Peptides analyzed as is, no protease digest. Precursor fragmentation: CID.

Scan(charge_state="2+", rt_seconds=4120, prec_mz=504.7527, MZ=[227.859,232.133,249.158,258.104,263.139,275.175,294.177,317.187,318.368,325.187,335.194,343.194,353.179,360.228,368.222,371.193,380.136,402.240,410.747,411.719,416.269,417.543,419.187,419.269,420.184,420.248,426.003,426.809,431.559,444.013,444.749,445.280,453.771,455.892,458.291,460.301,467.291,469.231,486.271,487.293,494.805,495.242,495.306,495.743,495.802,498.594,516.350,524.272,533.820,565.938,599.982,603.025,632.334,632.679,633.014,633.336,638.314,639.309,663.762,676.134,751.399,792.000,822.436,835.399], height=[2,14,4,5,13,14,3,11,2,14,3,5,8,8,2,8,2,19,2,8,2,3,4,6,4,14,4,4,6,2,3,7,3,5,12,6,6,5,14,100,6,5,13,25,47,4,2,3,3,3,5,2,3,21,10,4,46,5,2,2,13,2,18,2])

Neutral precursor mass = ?
Neutral mass: 1007.491 Da; formula: (m/z − 1.00728) × 2.

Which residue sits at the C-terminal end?
It is lysine (K).

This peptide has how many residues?
9 residues in total.

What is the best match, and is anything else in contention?
ADAINTEFK
Confidence in the match: high, 99%
Runners-up: -

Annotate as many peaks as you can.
[(258.104, "b(3)"), (294.177, "y(2)"), (353.179, "b(4)-H2O"), (371.193, "b(4)"), (411.719, "y(7)++"), (469.231, "y(8)++"), (495.743, "precursor-H2O++"), (524.272, "y(4)"), (638.314, "y(5)"), (751.399, "y(6)"), (822.436, "y(7)")]